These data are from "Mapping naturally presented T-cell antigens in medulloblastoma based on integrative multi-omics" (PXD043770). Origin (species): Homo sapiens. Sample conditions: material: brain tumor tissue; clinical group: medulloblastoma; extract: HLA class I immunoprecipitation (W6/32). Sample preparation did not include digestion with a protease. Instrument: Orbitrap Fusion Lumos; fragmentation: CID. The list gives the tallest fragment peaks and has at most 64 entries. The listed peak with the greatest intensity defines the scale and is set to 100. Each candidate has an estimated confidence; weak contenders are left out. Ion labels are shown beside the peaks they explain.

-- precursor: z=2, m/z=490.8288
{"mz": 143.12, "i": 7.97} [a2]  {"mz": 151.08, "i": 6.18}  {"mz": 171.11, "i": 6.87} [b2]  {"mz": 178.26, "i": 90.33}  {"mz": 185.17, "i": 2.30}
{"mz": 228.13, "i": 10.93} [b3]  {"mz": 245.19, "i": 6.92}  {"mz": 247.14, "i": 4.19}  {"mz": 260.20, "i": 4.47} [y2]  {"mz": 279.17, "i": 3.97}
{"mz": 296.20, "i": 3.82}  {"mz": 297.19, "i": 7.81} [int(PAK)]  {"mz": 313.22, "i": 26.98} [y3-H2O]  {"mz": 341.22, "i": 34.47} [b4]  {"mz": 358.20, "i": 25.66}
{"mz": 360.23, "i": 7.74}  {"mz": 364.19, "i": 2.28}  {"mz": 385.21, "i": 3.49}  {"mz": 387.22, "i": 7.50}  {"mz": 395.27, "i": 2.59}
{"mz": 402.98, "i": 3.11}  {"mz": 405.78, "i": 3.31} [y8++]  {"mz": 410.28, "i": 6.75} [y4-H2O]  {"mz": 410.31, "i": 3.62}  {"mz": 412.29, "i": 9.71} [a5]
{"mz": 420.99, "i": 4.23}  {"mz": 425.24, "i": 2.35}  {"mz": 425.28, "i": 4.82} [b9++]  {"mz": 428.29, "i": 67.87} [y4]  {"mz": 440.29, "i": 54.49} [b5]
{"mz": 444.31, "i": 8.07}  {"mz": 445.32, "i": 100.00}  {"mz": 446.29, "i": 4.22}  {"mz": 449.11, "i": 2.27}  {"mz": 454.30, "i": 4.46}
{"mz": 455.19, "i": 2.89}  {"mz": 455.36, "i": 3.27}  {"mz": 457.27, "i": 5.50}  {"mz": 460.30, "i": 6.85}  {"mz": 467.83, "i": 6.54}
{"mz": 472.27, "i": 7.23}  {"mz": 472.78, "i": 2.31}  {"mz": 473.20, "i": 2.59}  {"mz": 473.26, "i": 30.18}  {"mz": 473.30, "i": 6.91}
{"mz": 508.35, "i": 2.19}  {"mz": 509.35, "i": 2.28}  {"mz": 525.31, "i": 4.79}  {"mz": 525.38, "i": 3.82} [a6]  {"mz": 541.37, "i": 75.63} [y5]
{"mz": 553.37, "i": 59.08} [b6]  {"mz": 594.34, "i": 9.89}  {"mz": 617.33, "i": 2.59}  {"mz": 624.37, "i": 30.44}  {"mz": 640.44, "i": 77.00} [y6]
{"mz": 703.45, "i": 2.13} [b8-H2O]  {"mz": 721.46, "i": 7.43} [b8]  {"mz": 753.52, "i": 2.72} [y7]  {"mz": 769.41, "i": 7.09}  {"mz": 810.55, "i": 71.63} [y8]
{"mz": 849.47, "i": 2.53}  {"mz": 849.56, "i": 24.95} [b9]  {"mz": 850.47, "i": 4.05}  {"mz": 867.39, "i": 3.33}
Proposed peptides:
1. AVGLVLPAKL, probability 99%
Modifications: none | Elemental formula: C47H85N11O11 | Calculated monoisotopic mass: 979.6430 Da | Precursor mass error: +0.0 ppm | Explained intensity: 56% | Bond coverage: 7 of 9 | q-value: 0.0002 | Organism: Homo sapiens | Neutral mass: 979.643 Da